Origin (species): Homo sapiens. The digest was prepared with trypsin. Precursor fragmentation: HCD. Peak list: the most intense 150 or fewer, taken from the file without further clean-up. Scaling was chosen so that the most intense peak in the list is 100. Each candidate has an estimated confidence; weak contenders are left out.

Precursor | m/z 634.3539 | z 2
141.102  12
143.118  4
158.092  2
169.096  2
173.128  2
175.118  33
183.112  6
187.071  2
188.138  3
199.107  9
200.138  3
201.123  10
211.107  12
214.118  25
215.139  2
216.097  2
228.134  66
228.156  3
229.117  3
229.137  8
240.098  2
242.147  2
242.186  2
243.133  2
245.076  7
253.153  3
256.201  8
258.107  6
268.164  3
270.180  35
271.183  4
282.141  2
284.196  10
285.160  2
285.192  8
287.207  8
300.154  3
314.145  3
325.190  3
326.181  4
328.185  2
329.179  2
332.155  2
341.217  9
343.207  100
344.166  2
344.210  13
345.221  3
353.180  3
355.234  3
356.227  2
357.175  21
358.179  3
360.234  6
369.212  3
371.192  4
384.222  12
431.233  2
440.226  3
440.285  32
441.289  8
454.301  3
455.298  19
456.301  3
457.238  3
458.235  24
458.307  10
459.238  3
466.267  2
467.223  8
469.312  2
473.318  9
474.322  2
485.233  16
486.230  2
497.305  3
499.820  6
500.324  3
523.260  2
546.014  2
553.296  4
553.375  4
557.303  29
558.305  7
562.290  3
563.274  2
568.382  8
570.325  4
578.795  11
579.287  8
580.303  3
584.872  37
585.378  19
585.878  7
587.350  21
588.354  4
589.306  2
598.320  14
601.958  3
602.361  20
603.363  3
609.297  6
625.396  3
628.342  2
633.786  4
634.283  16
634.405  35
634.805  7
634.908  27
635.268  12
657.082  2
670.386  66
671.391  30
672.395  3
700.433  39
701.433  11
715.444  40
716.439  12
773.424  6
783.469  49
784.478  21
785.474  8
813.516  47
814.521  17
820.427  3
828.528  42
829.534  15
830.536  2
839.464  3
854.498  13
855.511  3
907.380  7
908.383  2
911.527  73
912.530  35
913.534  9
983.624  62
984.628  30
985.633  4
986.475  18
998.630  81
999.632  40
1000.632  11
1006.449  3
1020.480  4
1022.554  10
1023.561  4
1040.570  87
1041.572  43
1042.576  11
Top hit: (ac)-GKEGAIIVDPAR, confident
Modified residues: acetylation on the N-terminus
Molecular formula: C55H94N16O18
Theoretical neutral mass: 1266.6932 Da
Mass error: +0.0 ppm
Intensity explained: 44%
Bond coverage: 10 of 11
Species: Homo sapiens
Ion assignments: 141.10 is PA-CO internal, 158.09 is y1-NH3+, 169.10 is PA internal, 175.12 is y1+, 187.07 is EG internal, 200.14 is a2+, 211.11 is b2-NH3+, 228.13 is b2+, 229.14 is b2+ 13C, 240.10 is EGA-H2O internal, 242.15 is GAI internal, 258.11 is EGA internal, 326.18 is y3-NH3+, 328.19 is IVD internal, 329.18 is a3+, 343.21 is y3+, 344.21 is y3+ 13C, 355.23 is GAII internal, 357.18 is b3+, 358.18 is b3+ 13C, 371.19 is EGAI internal, 440.23 is y4-H2O+, 457.24 is a5+, 458.24 is y4+, 459.24 is y4+ 13C, 467.22 is b5-H2O+, 485.23 is b5+, 557.30 is y5+, 558.31 is y5+ 13C, 570.33 is a6+, 580.30 is b6-H2O+, 598.32 is b6+, 670.39 is y6+, 671.39 is y6+ 13C, 672.40 is y6+ 13C2, 783.47 is y7+, 784.48 is y7+ 13C, 785.47 is y7+ 13C2, 854.50 is y8+, 911.53 is y9+, 912.53 is y9+ 13C, 913.53 is y9+ 13C2, 1022.55 is b10+, 1023.56 is b10+ 13C, 1040.57 is y10+, 1041.57 is y10+ 13C, 1042.58 is y10+ 13C2